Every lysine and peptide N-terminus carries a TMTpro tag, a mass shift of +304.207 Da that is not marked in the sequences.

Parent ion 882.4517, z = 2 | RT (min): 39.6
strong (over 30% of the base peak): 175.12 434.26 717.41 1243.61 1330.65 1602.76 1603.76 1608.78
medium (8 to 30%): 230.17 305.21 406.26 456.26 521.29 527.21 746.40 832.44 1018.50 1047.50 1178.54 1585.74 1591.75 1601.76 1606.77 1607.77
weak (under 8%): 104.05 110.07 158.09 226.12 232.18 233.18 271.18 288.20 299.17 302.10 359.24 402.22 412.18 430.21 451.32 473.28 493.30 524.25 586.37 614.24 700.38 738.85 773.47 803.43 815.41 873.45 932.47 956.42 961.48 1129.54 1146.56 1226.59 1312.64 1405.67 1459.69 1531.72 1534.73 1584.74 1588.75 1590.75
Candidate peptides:
1. ESPQGEDMLNAIR	99%
Calculated monoisotopic mass: 1762.8844 Da; Explained intensity: 65%; Cleavages seen: 12 of 12; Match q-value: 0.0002; Protein: Protein MTSS 1 (Mtss1, Q8R1S4); Observed mass: 1762.889 Da; Residues the ladder does not order: none
Peaks accounted for: 104.05 -> imm(M) | 158.09 -> y1-NH3 | 175.12 -> y1 | 226.12 -> int. PQ | 271.18 -> y2-NH3 | 288.20 -> y2 | 299.17 -> int. LNA | 302.10 -> int. GED | 305.21 -> intact tag | 359.24 -> y3 | 406.26 -> a1 | 412.18 -> int. PQGE | 430.21 -> int. MLNA | 434.26 -> b1 | 456.26 -> y4-NH3 | 473.28 -> y4 | 493.30 -> a2 | 521.29 -> b2 | 527.21 -> int. PQGED | 586.37 -> y5 | 700.38 -> y6-NH3 | 717.41 -> y6 | 746.40 -> b4 | 803.43 -> b5 | 815.41 -> y7-NH3 | 832.44 -> y7 | 873.45 -> precursor-H2O^2 | 932.47 -> b6 | 961.48 -> y8 | 1018.50 -> y9 | 1047.50 -> b7 | 1129.54 -> y10-NH3 | 1146.56 -> y10 | 1178.54 -> b8 | 1226.59 -> y11-NH3 | 1243.61 -> y11 | 1312.64 -> y12-H2O | 1330.65 -> y12 | 1405.67 -> b10

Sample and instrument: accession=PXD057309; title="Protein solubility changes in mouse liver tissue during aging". Sample origin: Mus musculus. Recorded for this sample: run type: fraction series; material: liver; fraction: 22. Enzyme: trypsin. Precursors were fragmented using HCD; instrument: Orbitrap Exploris 480.